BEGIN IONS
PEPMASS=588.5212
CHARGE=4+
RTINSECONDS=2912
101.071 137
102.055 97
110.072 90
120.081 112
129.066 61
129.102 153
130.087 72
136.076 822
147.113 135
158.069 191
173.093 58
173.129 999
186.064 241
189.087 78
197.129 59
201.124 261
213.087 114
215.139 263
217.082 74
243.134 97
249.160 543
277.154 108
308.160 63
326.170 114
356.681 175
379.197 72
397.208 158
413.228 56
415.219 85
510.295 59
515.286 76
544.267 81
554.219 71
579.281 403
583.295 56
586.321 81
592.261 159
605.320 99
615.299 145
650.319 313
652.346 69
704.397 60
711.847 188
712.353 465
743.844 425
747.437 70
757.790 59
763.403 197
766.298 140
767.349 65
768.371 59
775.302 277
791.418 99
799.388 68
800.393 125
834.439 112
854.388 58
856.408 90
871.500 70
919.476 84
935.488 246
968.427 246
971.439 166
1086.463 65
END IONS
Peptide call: TVSSASRMFSNPDN(+0.98)GSPAMTHR
Probability: 90%
Also possible: none close
Mods: deamidation on N14
Elemental formula: C95H151N31O35S2
Error: +5.4 ppm
Matched intensity: 28%
Cleavages seen: 10 of 21
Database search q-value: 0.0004
From protein: Electrogenic sodium bicarbonate cotransporter 1 (Slc4a4, O88343)
Residues: 230-251
Protein's organism: Mus musculus
Residues whose order the peaks leave open: T1-V2, S3-N11, T20-R22
Assignments: 413.228 y3; 544.267 y4; 615.299 y5; 712.353 y6; 356.681 y6++; 799.388 y7; 856.408 y8; 971.439 y9; 1086.463 y10; 592.261 y11++; 201.124 b2; 173.129 a2; 110.072 immonium H; 120.081 immonium F

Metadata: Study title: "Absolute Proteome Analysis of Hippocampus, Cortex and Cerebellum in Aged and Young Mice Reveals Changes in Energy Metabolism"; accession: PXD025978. Sample: Mus musculus. Recorded for this sample: strain: C57BL/10J; extract: SDS lysate, MED FASP LysC and trypsin digest. Digestion protease: trypsin. Instrument used: Q Exactive HF. Fragmentation used: HCD.